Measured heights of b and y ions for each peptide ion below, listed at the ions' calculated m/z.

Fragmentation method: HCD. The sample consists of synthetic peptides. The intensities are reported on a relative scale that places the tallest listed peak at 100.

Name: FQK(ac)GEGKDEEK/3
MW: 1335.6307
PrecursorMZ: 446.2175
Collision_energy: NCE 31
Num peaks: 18
147.113 39 y1
276.134 16 b2
276.155 23 y2
353.174 28 y6++
405.198 16 y3
417.696 2 y7++
446.206 34 y8++
466.727 1 b8++
503.261 4 b4
520.225 40 y4
531.259 100 y9++
595.288 10 y10++
632.304 2 b5
648.320 8 y5
705.341 33 y6
834.384 9 y7
891.405 48 y8
1061.511 2 y9

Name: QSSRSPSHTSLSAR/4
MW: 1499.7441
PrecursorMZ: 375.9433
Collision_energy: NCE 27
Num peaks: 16
167.098 6 y3++
175.119 25 y1
246.156 23 y2
333.188 100 y3
386.209 13 y7++
429.225 11 y12+++
429.725 7 y8++
434.207 3 b8++
446.272 35 y4
458.236 20 y13+++
478.251 10 y9++
521.767 3 y10++
533.304 53 y5
634.352 46 y6
771.411 5 y7
858.443 2 y8

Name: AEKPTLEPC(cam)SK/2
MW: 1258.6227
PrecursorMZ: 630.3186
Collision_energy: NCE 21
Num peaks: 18
147.113 1 y1
201.087 5 b2
234.145 2 y2
329.182 18 b3
426.235 2 b4
466.231 5 y8++
491.228 24 y4
527.282 2 b5
530.279 64 y9++
594.800 3 y10++
620.271 9 y5
640.366 6 b6
733.355 3 y6
769.409 13 b7
834.403 3 y7
931.455 100 y8
1059.550 3 y9
1113.525 1 b10

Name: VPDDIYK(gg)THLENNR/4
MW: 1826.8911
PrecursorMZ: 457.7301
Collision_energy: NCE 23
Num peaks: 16
375.863 1 y8+++
403.205 1 y3
427.182 5 b4
430.218 4 y9+++
442.223 7 y7++
467.913 4 y10+++
532.247 2 y4
540.266 5 b5
544.597 3 y12+++
563.292 14 y8++
576.948 100 y13+++
644.823 13 y9++
645.331 10 y5
701.365 2 y10++
758.879 4 y11++
816.392 4 y12++

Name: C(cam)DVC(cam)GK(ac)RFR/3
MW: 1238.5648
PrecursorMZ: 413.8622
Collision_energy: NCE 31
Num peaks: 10
175.119 12 y1
239.648 2 y3++
276.065 13 b2
322.187 7 y2
324.701 1 y4++
353.211 40 y5++
375.133 4 b3
433.227 100 y6++
482.761 98 y7++
540.274 87 y8++

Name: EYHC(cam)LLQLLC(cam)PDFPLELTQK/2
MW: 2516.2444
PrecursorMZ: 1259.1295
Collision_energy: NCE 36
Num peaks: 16
147.113 11 y1
275.171 12 y2
376.219 39 y3
430.172 100 b3
489.303 31 y4
590.203 60 b4
618.346 15 y5
703.287 64 b5
816.371 62 b6
828.483 59 y7
944.429 44 b7
975.551 23 y8
1057.514 28 b8
1170.598 14 b9
1187.631 20 y10
1347.661 9 y11

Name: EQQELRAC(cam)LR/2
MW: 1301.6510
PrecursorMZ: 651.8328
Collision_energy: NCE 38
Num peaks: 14
175.119 100 y1
258.108 48 b2
288.203 14 y2
338.190 3 y5++
386.167 9 b3
394.732 65 y6++
448.234 24 y3
459.253 11 y7++
519.271 79 y4
523.282 15 y8++
587.311 75 y9++
784.395 14 b6
1015.463 14 b8
1128.547 11 b9

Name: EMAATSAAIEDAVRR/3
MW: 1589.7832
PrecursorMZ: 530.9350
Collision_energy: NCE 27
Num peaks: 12
175.119 2 y1
261.090 5 b2
332.127 2 b3
429.743 2 y7++
465.262 6 y8++
500.780 11 y9++
544.296 47 y10++
594.820 88 y11++
616.353 1 y5
630.339 54 y12++
665.857 100 y13++
731.378 4 y14++

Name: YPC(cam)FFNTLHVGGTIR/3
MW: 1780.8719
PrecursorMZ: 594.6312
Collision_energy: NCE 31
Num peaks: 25
175.119 16 y1
261.123 16 b2
370.214 43 y7++
421.154 12 b3
426.756 5 y8++
446.272 6 y4
477.280 4 y9++
503.294 100 y5
534.301 17 y10++
568.222 4 b4
590.766 14 b9++
602.362 78 y6
607.836 38 y11++
681.370 48 y12++
715.291 1 b5
739.421 71 y7
761.385 68 y13++
809.912 27 y14++
829.334 4 b6
852.505 13 y8
930.381 5 b7
953.553 9 y9
1043.466 6 b8
1067.596 12 y10
1214.664 6 y11